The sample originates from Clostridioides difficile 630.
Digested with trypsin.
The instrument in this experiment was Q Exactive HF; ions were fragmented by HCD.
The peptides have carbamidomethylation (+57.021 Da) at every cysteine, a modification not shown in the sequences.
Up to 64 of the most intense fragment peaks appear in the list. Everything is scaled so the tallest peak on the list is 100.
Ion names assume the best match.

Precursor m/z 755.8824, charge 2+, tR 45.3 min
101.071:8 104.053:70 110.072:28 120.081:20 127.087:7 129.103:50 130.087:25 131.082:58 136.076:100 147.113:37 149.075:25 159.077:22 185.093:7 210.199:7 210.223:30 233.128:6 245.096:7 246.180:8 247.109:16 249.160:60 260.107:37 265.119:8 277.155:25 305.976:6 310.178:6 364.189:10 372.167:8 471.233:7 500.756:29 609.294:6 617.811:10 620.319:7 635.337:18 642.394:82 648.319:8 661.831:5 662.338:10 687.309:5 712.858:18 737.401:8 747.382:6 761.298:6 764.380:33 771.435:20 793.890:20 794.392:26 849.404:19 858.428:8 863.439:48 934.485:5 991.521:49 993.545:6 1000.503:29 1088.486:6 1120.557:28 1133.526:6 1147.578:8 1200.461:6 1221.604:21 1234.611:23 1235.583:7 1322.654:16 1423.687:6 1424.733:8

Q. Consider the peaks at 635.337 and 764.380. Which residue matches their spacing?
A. The gap comes to 129.043. The residue that fits is glutamate (E), residue mass 129.043.

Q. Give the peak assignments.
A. [(147.113, "y(1) +K"), (246.180, "y(2) +V"), (635.337, "y(6)"), (764.380, "y(7) +E"), (863.439, "y(8) +V"), (1000.503, "y(9) +H"), (500.756, "y(9)++"), (1147.578, "y(10) +F"), (1234.611, "y(11) +S"), (617.811, "y(11)++"), (277.155, "b(2) +YI"), (364.189, "b(3) +S"), (648.319, "b(5) +FH"), (747.382, "b(6) +V"), (129.103, "y(1)-H2O"), (130.087, "y(1)-NH3"), (609.294, "y(11)-NH3++"), (1133.526, "b(10)-H2O"), (249.160, "a(2)"), (620.319, "a(5)"), (372.167, "SFH internal"), (471.233, "SFHV internal"), (110.072, "immonium H"), (120.081, "immonium F"), (136.076, "immonium Y")]

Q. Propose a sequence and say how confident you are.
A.
#1 YISFHVESSTNVK (0.99)